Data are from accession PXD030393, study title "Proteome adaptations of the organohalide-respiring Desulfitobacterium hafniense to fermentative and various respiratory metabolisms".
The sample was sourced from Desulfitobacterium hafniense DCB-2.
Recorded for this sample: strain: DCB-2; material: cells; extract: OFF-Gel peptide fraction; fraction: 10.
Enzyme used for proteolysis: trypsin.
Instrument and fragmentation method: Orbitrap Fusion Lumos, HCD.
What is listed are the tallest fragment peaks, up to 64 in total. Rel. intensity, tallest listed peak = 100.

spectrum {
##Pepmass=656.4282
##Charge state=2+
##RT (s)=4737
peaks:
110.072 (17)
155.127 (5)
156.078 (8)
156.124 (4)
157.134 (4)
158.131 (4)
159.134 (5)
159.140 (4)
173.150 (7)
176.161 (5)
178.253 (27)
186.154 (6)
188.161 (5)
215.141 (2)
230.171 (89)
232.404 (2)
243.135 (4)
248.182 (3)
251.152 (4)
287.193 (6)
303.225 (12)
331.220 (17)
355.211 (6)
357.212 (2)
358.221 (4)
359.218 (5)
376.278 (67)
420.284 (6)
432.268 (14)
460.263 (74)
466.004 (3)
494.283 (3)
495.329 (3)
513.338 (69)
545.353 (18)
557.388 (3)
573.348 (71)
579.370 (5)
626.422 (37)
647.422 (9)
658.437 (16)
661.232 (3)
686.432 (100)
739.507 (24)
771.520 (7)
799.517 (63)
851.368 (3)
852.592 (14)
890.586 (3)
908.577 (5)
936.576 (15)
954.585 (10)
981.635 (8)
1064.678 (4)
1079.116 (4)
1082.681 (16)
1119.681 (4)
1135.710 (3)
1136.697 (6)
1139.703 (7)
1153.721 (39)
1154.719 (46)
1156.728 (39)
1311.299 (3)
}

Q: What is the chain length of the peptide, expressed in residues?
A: Number of residues: 7.

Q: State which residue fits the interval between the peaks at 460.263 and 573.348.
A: The step is 113.085; leucine or isoleucine (L/I) has residue mass 113.084 and matches it.

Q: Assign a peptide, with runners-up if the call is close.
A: (tmt)-TELLLHK(tmt)
Certainty: 99%

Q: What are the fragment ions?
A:
| m/z | ion |
|---|---|
| 110.072 | Imm-H |
| 215.141 | internal EL-CO |
| 230.171 | cleaved tag |
| 243.135 | internal EL |
| 251.152 | internal LH |
| 303.225 | a1 |
| 331.220 | b1 |
| 376.278 | y1 |
| 432.268 | a2 |
| 460.263 | b2 |
| 495.329 | y2-H2O |
| 513.338 | y2 |
| 545.353 | a3 |
| 573.348 | b3 |
| 626.422 | y3 |
| 647.422 | p-H2O++ |
| 658.437 | a4 |
| 686.432 | b4 |
| 739.507 | y4 |
| 771.520 | a5 |
| 799.517 | b5 |
| 852.592 | y5 |
| 908.577 | a6 |
| 936.576 | b6 |
| 981.635 | y6 |

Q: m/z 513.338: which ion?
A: The ion observed at m/z 513.338 is y2. It represents the last 2 residues (HK), charge 1+.